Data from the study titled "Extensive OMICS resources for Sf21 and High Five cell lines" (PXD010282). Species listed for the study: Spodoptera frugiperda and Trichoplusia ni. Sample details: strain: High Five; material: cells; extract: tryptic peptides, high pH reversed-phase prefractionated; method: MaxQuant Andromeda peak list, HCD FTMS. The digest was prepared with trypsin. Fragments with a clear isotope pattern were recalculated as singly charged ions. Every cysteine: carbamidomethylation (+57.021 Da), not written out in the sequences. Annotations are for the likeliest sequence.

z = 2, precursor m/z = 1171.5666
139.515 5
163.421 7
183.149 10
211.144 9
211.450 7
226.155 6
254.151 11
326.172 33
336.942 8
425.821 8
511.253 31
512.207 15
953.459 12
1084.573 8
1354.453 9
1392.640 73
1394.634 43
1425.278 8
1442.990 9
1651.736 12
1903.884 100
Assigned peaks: 254.151 [internal PGV]; 326.172 [b3]; 511.253 [internal PGVAGE]; 512.207 [y5]; 1903.884 [y21]
Likeliest peptide: DLPIPGVAGEPGAAAADEAKPHGDS
Estimated probability: 60%
Neutral mass: 2341.119 Da